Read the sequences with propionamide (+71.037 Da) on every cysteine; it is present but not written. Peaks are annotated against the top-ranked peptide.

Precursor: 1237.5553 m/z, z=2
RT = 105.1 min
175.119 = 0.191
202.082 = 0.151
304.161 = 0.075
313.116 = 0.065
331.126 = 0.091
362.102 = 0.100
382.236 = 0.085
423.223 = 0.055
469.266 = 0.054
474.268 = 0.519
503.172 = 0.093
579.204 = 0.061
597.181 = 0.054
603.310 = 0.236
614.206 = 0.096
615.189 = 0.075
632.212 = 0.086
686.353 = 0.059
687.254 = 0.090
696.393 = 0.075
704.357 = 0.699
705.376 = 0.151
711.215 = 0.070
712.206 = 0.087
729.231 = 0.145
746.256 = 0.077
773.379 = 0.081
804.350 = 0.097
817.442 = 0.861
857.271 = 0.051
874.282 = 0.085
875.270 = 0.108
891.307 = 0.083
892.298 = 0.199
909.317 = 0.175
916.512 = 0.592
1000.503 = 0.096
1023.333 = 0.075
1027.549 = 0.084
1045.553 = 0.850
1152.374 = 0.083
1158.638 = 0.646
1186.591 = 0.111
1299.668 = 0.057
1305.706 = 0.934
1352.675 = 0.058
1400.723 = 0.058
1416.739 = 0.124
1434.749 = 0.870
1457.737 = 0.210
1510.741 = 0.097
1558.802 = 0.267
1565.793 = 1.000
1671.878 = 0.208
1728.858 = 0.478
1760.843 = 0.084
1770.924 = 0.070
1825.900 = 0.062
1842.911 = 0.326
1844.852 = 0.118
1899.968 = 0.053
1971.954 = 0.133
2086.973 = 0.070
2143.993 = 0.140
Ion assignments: 175.119 -> y1 +R, 304.161 -> y2 +E, 474.268 -> y4 +GL, 603.310 -> y5 +E, 704.357 -> y6 +T, 817.442 -> y7 +L, 916.512 -> y8 +V, 1045.553 -> y9 +E, 1158.638 -> y10 +L, 1305.706 -> y11 +F, 1434.749 -> y12 +E, 1565.793 -> y13 +M, 1728.858 -> y14 +Y, 1842.911 -> y15 +N, 1971.954 -> y16 +E, 2086.973 -> y17 +D, 2143.993 -> y18 +G, 202.082 -> b2 +NS, 331.126 -> b3 +E, 503.172 -> b5 +GD, 632.212 -> b6 +E, 746.256 -> b7 +N, 909.317 -> b8 +Y, 686.353 -> y6-18, 1027.549 -> y9-18, 1416.739 -> y12-18, 313.116 -> b3-18, 614.206 -> b6-18, 615.189 -> b6-17, 729.231 -> b7-17, 891.307 -> b8-18, 892.298 -> b8-17, 1023.333 -> b9-17, 1152.374 -> b10-17
Sequence: NSEGDENYMEFLEVLTEGLER
Estimated probability: 0.99
Calculated monoisotopic mass: 2473.0955 Da; Matched intensity: 78%; From protein: Solute carrier family 12 member 4 (SLC12A4, Q9UP95); Organism: Homo sapiens; Measured neutral mass: 2473.096 Da

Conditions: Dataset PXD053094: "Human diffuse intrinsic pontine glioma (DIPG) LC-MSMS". Organism of origin: Homo sapiens. Sample conditions: material: anti-Flag immunoprecipitate from whole-cell lysate; extract: Flag affinity pull-down, SDS-PAGE gel bands. Proteins were digested with trypsin. Spectra were recorded on Q Exactive HF using HCD fragmentation.